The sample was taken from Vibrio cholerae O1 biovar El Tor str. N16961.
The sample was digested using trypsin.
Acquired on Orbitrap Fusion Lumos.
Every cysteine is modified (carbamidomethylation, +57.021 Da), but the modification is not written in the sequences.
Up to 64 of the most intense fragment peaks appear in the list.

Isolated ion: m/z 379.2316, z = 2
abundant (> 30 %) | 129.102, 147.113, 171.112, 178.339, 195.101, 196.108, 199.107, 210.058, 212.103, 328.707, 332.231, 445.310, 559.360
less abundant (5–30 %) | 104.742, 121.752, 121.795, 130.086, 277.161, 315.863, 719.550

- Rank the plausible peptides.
  TPNLGKK
Match probability: 0.99
Alternatives: -

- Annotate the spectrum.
  147.113 is y1 | 332.231 is y3 | 445.310 is y4 | 559.360 is y5 | 328.707 is y6 2+ | 199.107 is b2 | 129.102 is y1-H2O | 130.086 is y1-NH3 | 171.112 is a2 | 212.103 is PN internal

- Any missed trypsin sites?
  Yes; the enzyme missed 1, after K6.

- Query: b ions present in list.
  b2.